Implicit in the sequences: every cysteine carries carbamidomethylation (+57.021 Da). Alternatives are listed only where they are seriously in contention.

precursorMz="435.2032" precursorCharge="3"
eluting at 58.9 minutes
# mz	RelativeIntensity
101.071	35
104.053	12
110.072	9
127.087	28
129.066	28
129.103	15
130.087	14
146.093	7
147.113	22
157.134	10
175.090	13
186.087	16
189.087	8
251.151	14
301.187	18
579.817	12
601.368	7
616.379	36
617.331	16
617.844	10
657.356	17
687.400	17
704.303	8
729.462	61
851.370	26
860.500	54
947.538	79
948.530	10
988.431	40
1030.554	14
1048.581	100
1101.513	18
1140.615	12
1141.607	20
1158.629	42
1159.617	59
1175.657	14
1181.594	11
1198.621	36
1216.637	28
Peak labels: y8 988.43, y7 851.37, y1 147.11, y9 1101.51, y3 301.19, y1-H2O 129.10, y1-NH3 130.09, a2 175.09, imm M 104.05, imm H 110.07, y6 704.30
Proposed peptide: AMLHFCENPGK
Reliability: 99%
Mods: only the fixed ones | Formula: C56H86N16O16S2 | Intensity explained: 19% | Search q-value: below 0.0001
Likely co-fragmented peptide: AGQTSMIARLEK [z=3] - b2 129.07, y5 616.38, y6 729.46, y7 860.50, y8 947.54, y9 1048.58

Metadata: Sampled organism(s): Salmonella enterica subsp. enterica serovar Typhimurium str. 14028S. Recorded for this sample: strain: 14028s (NCTC 12023); genotype: wild type; material: whole cell lysate; treatment: growth temperature 20 °C; medium: LB medium. The sample was digested using trypsin. Spectra from Q Exactive.